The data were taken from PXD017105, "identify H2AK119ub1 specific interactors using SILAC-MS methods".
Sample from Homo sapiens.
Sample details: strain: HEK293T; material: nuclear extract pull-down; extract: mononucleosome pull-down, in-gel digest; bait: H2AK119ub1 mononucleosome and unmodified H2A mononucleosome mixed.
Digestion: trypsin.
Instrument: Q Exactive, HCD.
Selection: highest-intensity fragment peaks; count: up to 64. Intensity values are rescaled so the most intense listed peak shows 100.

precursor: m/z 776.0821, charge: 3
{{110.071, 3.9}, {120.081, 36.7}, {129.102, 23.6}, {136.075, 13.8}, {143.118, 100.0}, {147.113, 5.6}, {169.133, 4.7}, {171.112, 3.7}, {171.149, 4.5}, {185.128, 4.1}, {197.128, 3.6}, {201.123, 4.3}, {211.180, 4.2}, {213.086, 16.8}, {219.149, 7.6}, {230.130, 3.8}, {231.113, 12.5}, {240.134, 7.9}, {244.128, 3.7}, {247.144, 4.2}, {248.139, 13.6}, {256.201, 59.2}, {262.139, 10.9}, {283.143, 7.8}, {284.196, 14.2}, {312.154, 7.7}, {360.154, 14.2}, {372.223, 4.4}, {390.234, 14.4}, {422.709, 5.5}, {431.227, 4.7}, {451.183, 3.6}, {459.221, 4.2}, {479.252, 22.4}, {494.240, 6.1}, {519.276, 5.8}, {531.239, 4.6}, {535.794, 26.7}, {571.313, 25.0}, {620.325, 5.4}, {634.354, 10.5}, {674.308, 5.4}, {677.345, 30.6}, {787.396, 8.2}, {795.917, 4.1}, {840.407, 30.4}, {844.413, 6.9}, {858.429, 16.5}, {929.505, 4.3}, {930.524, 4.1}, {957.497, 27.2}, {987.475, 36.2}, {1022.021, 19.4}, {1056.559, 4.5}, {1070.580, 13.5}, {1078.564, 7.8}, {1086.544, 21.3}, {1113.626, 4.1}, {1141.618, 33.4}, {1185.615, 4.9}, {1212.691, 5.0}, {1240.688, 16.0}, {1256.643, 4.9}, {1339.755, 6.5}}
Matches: {"[Carbamidomethyl]-IISSDRDLLAVVFYGTEKDK": "85%"}
PTMs: carbamidomethylation on the N-terminus; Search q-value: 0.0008; From protein: X-ray repair cross-complementing protein 6 (XRCC6, P12956); Protein positions: 75-94; Species: Homo sapiens; Order not fixed by the main ion series: S3-D7
Interpreted peaks: {"Imm-F": 120.081, "y1-H2O": 129.102, "Imm-Y": 136.075, "a1": 143.118, "y1": 147.113, "b1": 171.112, "internal-LA": 185.128, "internal-IS": 201.123, "internal-VF-CO": 219.149, "y2-H2O": 244.128, "internal-VF": 247.144, "a2": 256.201, "y2": 262.139, "b2": 284.196, "y3-H2O": 372.223, "y3": 390.234, "b7(2+)": 422.709, "internal-YGTE": 451.183, "b8(2+)": 479.252, "y8(2+)": 494.240, "y4": 519.276, "b9(2+)": 535.794, "b10(2+)": 571.313, "y5": 620.325, "y6": 677.345, "y7": 840.407, "b7": 844.413, "a8": 929.505, "b8": 957.497, "y8": 987.475, "y18(2+)": 1022.021, "b9": 1070.580, "y19(2+)": 1078.564, "y9": 1086.544, "a10": 1113.626, "b10": 1141.618, "y10": 1185.615, "a11": 1212.691, "b11": 1240.688, "y11": 1256.643, "b12": 1339.755}